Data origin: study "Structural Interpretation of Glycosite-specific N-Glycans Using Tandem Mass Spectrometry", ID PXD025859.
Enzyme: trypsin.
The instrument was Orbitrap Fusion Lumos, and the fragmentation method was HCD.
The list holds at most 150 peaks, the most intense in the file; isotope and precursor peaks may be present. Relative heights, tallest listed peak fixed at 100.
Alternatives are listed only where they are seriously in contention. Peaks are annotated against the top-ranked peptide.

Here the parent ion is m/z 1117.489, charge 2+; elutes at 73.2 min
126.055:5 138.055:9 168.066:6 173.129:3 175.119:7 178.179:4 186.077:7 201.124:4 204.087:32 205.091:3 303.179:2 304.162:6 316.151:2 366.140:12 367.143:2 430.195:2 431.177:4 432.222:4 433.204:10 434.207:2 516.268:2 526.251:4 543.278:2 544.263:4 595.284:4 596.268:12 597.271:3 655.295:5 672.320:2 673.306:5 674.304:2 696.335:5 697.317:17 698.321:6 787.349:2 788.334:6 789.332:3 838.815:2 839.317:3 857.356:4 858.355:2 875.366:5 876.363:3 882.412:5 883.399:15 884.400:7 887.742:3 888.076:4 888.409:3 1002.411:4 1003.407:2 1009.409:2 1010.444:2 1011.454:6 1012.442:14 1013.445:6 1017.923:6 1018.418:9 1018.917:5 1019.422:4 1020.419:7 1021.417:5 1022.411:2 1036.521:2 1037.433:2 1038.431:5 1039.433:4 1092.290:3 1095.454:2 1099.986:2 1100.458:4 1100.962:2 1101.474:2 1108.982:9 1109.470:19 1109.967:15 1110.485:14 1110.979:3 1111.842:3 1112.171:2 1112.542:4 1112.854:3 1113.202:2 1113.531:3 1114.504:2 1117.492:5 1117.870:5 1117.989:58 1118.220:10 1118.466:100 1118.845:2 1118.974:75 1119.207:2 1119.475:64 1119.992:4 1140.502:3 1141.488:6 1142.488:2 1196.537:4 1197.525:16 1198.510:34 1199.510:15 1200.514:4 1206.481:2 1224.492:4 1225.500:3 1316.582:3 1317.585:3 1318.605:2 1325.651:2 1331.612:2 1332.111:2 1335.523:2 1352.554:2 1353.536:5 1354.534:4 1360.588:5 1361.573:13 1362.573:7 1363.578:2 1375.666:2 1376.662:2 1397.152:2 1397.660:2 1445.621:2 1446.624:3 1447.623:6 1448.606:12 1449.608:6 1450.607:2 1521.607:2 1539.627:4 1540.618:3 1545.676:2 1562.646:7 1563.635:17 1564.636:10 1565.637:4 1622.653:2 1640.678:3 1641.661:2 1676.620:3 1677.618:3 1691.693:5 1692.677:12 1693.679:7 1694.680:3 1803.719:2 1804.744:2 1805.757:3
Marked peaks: 175.12: y1 +R, 304.16: y2 +Q[+0.9840], 433.20: y3 +E, 596.27: y4 +Y, 697.32: y5 +T, 883.40: y6 +W, 1011.45: y7 +Q, 1140.50: y8 +Q[+0.9840], 1197.53: y9 +G, 1360.59: y10 +Y, 1447.62: y11 +S, 1562.65: y12 +D, 1691.69: y13 +E, 201.12: b2 +TV, 430.20: b4 +ND, 543.28: b5 +L, 672.32: b6 +E, 787.35: b7 +D, 526.25: b5-NH3, 655.30: b6-NH3, 857.36: b8-NH3, 1020.42: b9-NH3, 1206.48: b11-NH3, 173.13: a2, 434.21: y3 isotope, 597.27: y4 isotope, 698.32: y5 isotope, 858.36: b8-NH3 isotope, 884.40: y6 isotope, 1021.42: b9-NH3 isotope
Call: TVNDLEDSYGQ[+0.9840]QWTYEQ[+0.9840]R
Probability: 0.45
Lower-ranked matches: TVNDLEDSYGQQ[+0.9840]WTYEQ[+0.9840]R, 0.30; TVNDLEDSYGQ[+0.9840]Q[+0.9840]WTYEQR, 0.25